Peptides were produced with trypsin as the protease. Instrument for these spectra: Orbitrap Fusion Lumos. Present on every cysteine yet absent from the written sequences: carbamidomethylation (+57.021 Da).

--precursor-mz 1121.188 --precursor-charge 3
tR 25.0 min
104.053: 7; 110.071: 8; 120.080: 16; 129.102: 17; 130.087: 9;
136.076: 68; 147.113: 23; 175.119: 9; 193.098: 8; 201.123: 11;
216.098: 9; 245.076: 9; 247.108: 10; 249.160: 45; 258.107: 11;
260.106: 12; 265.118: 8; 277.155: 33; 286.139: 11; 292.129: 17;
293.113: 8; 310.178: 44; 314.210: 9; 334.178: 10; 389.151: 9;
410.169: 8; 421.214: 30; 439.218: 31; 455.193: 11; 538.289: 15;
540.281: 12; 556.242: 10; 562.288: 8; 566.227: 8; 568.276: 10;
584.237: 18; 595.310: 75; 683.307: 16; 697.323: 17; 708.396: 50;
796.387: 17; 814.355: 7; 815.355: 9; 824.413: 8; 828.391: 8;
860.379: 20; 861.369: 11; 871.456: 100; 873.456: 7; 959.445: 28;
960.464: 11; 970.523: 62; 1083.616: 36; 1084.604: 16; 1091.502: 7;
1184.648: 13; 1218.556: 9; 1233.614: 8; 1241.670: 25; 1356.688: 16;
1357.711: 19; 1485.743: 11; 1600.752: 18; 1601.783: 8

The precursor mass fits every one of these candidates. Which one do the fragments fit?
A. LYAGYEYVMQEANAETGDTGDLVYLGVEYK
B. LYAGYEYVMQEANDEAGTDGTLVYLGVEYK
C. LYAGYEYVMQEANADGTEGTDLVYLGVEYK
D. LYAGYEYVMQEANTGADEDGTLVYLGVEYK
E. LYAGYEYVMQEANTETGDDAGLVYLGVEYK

LYAGYEYVMQEANTGADEDGTLVYLGVEYK, labeled D. b and y ion matches: 16 for A, 18 for B, 17 for C, 20 for D and 15 for E.

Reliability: high, 99%
Explained peaks:
| m/z | ion |
|---|---|
| 147.113 | y1 |
| 310.178 | y2 |
| 439.218 | y3 |
| 538.289 | y4 |
| 595.310 | y5 |
| 708.396 | y6 |
| 871.456 | y7 |
| 970.523 | y8 |
| 1083.616 | y9 |
| 1184.648 | y10 |
| 1241.670 | y11 |
| 1356.688 | y12 |
| 1485.743 | y13 |
| 1600.752 | y14 |
| 277.155 | b2 |
| 568.276 | b5 |
| 697.323 | b6 |
| 860.379 | b7 |
| 959.445 | b8 |
| 1218.556 | b10 |
| 129.102 | y1-H2O |
| 130.087 | y1-NH3 |
| 421.214 | y3-H2O |
| 249.160 | a2 |
| 540.281 | a5 |
| 216.098 | internal NT |
| 245.076 | internal DE |
| 258.107 | internal QE |
| 260.106 | internal MQ |
| 265.118 | internal YE-CO |
| 286.139 | internal GVE |
| 292.129 | internal YAG |
| 293.113 | internal YE |
| 314.210 | internal TLV |
| 334.178 | internal YLG |
| 389.151 | internal MQE |
| 455.193 | internal YAGY |
| 104.053 | imm(M) |
| 136.076 | imm(Y) |